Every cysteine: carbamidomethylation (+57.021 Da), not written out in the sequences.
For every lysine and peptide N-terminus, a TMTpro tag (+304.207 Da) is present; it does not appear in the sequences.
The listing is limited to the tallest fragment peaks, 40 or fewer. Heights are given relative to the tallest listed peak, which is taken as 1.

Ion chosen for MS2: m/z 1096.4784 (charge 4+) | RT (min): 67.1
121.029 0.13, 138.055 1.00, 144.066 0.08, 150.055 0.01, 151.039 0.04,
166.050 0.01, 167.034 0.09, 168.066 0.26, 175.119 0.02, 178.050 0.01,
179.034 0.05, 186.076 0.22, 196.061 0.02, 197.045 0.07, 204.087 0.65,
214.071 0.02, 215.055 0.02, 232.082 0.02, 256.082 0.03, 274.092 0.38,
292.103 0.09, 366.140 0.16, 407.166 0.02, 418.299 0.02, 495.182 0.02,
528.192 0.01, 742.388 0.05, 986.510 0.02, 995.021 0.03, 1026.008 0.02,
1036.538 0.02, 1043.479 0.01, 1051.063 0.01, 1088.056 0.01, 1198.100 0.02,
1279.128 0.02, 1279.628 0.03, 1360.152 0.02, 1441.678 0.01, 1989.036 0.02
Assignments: no assignments
Peptide matches: not identified
Observed mass: 4381.884 Da

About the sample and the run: Species of origin: Homo sapiens. The sample: material: aortic valve leaflet; extract: guanidine HCl extract, glycopeptide enriched (HILIC-Z); multiplexed groups: control valve, noncalcified and calcified regions of diseased valve, pooled reference. Digestion: trypsin. Mass spectrometer: Orbitrap Ascend. Fragmentation method: HCD.